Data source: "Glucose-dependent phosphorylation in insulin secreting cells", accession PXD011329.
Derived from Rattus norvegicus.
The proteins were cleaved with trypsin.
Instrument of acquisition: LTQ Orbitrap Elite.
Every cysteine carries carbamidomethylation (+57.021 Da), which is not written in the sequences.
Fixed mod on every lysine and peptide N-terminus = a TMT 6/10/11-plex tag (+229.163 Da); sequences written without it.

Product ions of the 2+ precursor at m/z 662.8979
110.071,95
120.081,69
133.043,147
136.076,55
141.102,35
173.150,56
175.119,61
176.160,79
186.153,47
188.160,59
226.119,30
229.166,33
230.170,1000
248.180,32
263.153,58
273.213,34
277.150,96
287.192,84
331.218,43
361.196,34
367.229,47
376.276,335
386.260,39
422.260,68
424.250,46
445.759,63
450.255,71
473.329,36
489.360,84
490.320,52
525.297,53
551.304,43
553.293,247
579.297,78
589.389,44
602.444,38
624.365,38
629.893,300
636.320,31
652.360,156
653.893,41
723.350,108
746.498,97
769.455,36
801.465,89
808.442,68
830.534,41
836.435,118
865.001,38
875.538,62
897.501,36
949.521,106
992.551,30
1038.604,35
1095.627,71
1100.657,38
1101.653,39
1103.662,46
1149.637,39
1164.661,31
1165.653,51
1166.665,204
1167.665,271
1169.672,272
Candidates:
- GYEGSLIK [0.99]
Mods: only the fixed ones | Elemental formula: C55[13C]8H103N11[15N]2O17 | Monoisotopic mass: 1323.7804 Da | Matched intensity: 42% | Backbone bonds with an ion: 7 of 7 | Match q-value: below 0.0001 | Precursor neutral mass: 1323.781 Da | Order taken from the database: none
Identified fragments: 230.170 -> cleaved tag, 376.276 -> y1, 836.435 -> b6, 723.350 -> b5, 949.521 -> b7, 746.498 -> y5, 489.360 -> y2, 287.192 -> b1, 579.297 -> b3, 450.255 -> b2, 422.260 -> a2, 808.442 -> a6, 875.538 -> y6, 136.076 -> immonium Y, 551.304 -> a3, 653.893 -> precursor-H2O²⁺, 602.444 -> y3, 1038.604 -> y7, 636.320 -> b4